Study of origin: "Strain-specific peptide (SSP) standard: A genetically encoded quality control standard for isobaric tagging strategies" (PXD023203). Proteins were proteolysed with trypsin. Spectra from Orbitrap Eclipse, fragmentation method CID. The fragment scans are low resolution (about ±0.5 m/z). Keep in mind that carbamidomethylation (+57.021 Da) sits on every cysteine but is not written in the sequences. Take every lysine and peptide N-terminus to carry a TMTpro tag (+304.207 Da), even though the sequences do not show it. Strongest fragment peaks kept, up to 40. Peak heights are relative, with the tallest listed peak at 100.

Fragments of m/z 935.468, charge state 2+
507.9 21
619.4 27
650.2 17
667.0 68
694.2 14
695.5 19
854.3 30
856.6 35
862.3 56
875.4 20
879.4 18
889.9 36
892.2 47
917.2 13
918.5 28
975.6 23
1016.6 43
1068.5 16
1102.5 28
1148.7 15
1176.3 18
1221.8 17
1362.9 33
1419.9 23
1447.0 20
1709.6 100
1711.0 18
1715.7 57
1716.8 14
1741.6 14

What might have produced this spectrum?
TEDTQHCGEGK
Estimated confidence: confident, 99%
Also possible: none

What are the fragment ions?
694.2 is y4; 854.3 is y5; 650.2 is b3; 879.4 is b5; 1016.6 is b6; 1176.3 is b7; 619.4 is y3-H2O; 1102.5 is y7-NH3; 862.3 is b5-NH3